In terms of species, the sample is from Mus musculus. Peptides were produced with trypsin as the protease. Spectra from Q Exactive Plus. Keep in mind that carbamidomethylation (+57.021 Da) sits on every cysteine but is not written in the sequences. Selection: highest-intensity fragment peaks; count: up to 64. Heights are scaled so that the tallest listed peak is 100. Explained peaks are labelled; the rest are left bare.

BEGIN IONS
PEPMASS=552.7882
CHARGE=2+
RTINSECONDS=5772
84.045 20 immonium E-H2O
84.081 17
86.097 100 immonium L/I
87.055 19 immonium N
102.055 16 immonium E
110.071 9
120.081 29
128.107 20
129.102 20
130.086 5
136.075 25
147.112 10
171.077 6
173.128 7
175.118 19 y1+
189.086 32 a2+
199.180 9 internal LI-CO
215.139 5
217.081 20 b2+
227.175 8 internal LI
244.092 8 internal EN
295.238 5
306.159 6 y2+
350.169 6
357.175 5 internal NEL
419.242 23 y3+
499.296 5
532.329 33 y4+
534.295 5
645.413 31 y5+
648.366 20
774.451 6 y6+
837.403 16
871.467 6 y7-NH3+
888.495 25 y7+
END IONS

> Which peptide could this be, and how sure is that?
- SENELILMR [confident]

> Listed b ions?
b2.

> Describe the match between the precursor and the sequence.
The calculated m/z is 552.7895, so the error is -2.4 ppm.

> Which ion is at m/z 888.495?
m/z 888.495 represents y7+, namely the last 7 residues (NELILMR), charge 1+.

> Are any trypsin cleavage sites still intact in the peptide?
No, none.